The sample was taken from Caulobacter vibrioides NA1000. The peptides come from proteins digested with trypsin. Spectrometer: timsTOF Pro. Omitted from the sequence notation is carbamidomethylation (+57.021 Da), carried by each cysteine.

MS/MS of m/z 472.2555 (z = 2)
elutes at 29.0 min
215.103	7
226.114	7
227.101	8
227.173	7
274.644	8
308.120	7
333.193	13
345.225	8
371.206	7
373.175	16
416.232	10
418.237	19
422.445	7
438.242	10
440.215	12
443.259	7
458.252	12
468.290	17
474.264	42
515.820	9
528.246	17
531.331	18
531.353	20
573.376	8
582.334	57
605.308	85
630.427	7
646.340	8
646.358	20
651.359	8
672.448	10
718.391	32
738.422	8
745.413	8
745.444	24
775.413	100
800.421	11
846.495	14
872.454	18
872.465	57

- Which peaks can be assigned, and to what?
  y3 +AVR (345.225), y4 +E (474.264), y5 +M (605.308), y6 +I (718.391), y7 +G (775.413), y8 +P (872.465), internal PGIME (528.246)

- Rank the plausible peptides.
    APGIMEAVR (almost certain, 99%)

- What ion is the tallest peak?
  Ion y7 is the peak at m/z 775.413: the last 7 residues (GIMEAVR), charge 1+.

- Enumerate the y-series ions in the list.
  y3, y4, y5, y6, y7 and y8.

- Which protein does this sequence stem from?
  UDP-N-acetylglucosamine 4,6-dehydratase/UDP-D-quinovosamine 4-dehydrogenase (CCNA_03316, A0A0H3CEK5), residues 567 to 575.

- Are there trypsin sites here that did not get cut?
  Count: 0.